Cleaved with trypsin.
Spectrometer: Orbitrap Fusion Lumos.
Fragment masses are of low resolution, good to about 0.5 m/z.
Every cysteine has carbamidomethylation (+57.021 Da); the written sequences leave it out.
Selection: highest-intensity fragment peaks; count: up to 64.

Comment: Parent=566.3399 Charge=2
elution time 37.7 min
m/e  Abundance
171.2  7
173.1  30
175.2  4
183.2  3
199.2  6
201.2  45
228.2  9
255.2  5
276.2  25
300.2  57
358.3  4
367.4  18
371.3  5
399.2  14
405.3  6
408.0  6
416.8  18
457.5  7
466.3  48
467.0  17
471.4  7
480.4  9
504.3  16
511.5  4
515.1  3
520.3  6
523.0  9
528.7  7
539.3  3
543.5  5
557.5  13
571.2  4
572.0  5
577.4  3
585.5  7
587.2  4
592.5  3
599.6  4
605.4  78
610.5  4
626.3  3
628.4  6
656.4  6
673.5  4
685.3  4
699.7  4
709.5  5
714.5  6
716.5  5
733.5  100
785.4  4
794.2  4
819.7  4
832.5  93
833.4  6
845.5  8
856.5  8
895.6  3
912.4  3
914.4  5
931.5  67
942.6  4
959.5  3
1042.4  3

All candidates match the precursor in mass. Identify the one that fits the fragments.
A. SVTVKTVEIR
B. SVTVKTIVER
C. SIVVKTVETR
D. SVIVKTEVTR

Chosen: C (SIVVKTVETR).

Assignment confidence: confident
Identified fragments: {"a2": 173.1, "y1": 175.2, "b2-H2O": 183.2, "b2": 201.2, "y2": 276.2, "b3": 300.2, "y6^2+": 367.4, "a4": 371.3, "b4": 399.2, "y3": 405.3, "y7^2+": 416.8, "y8^2+": 466.3, "y4": 504.3, "y9^2+": 523.0, "parent-H2O^2+": 557.5, "y5-H2O": 587.2, "y5": 605.4, "b6-H2O": 610.5, "b6": 628.4, "b7-H2O": 709.5, "y6-NH3": 716.5, "y6": 733.5, "y7": 832.5, "y7 isotope": 833.4, "b8": 856.5, "y8": 931.5}